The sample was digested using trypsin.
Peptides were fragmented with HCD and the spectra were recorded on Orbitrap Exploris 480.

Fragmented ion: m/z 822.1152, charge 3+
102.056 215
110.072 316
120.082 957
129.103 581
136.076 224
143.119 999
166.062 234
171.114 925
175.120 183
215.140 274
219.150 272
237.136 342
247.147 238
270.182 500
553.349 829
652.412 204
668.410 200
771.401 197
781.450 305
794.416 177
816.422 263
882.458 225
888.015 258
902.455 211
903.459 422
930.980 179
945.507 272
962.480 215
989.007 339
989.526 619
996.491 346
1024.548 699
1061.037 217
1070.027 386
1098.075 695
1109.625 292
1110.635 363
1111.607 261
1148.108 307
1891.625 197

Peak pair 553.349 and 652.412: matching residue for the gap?
Here the gap is 99.063, a match for valine (V) with its residue mass of 99.068.

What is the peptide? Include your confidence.
1) AVVFASDEFYLLAEKEVPPALR [confident]

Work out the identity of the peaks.
175.12 y1
553.35 y5
652.41 y6
781.45 y7
1109.63 y10
668.41 y12(2+)
945.51 y16(2+)
989.01 y17(2+)
1024.55 y18(2+)
1098.08 y19(2+)
171.11 b2
270.18 b3
996.49 b18-NH3(2+)
143.12 a2
816.42 precursor-NH3(3+)
219.15 internal-VF-CO
247.15 internal-VF
102.06 imm. E
120.08 imm. F
136.08 imm. Y
1110.64 y10+i

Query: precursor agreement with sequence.
theoretical_mz=822.1089; error=+7.6 ppm.

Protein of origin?
Putative radical SAM enzyme, TIGR03279 family (SAMN02745219_02026, A0A1M6HI74, Desulfofundulus thermosubterraneus), residues 265 to 286.

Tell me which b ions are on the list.
b2 and b3.